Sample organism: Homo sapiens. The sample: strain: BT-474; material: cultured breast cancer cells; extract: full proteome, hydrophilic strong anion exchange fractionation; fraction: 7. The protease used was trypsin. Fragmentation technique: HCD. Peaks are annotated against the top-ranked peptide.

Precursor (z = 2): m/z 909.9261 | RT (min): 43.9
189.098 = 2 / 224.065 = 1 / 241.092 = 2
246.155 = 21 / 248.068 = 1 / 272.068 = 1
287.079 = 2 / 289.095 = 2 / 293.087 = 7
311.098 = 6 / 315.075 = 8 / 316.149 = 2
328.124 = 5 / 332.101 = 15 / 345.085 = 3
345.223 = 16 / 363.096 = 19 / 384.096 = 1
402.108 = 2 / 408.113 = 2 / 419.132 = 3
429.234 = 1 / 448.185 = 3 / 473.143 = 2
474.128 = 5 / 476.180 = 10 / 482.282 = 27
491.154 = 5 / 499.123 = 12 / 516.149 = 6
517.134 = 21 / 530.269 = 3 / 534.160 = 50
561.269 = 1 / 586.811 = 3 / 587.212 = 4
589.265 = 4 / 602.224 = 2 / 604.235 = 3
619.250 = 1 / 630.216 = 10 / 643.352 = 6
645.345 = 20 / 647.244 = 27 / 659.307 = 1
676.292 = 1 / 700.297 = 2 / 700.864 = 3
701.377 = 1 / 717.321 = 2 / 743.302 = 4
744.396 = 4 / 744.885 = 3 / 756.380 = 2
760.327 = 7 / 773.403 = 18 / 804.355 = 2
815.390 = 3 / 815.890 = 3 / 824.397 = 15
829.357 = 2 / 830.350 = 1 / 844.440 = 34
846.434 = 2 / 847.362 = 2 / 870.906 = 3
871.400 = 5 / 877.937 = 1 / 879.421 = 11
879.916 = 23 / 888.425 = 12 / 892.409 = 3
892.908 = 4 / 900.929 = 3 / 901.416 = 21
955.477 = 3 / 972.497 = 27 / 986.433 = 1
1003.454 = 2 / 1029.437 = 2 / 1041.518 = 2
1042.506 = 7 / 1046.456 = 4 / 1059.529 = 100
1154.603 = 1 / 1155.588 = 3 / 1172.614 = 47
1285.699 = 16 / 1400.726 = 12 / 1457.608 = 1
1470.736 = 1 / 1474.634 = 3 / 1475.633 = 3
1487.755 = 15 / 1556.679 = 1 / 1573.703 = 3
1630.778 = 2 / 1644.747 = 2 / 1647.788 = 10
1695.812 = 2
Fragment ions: 246.155 y2 +AR; 345.223 y3 +V; 482.282 y4 +H; 645.345 y5 +Y; 773.403 y6 +Q; 844.440 y7 +A; 972.497 y8 +Q; 1059.529 y9 +S; 530.269 y9(2+); 1172.614 y10 +L; 586.811 y10(2+); 1285.699 y11 +L; 643.352 y11(2+); 1400.726 y12 +D; 700.864 y12(2+); 1487.755 y13 +S; 1647.788 y14 +C[Carbamidomethyl]; 824.397 y14(2+); 332.101 b2 +[Carbamyl]-QC[Carbamidomethyl]; 419.132 b3 +S; 534.160 b4 +D; 647.244 b5 +L; 760.327 b6 +L; 847.362 b7 +S; 1046.456 b9 +QA; 1474.634 b12 +QYH; 1573.703 b13 +V; 1644.747 b14 +A; 756.380 y6-NH3; 955.477 y8-NH3; 1041.518 y9-H2O; 1042.506 y9-NH3; 1154.603 y10-H2O; 1155.588 y10-NH3; 1470.736 y13-NH3; 815.390 y14-H2O(2+); 815.890 y14-NH3(2+); 315.075 b2-NH3; 402.108 b3-NH3; 516.149 b4-H2O; 517.134 b4-NH3; 630.216 b5-NH3; 743.302 b6-NH3; 1029.437 b9-NH3; 1457.608 b12-NH3; 1556.679 b13-NH3; 619.250 a5; 900.929 p-H2O(2+); 901.416 p-NH3(2+); 248.068 internal C[Carbamidomethyl]S; 316.149 internal SDL; 345.085 internal C[Carbamidomethyl]SD-H2O; 363.096 internal C[Carbamidomethyl]SD; 429.234 internal SDLL; 476.180 internal C[Carbamidomethyl]SDL; 1475.633 b12+i
Top hit: [Carbamyl]-QC[Carbamidomethyl]SDLLSQAQYHVAR [99%]
PTMs: carbamylation on the N-terminus and carbamidomethylation on C2
Molecular formula: C75H119N25O26S
Precursor mass error: -5.6 ppm
Intensity explained: 80%
Bond coverage: 14 of 14
Protein: RNA polymerase-associated protein CTR9 homolog (CTR9, Q6PD62)
Neutral mass: 1817.838 Da
Residues the ladder does not order: none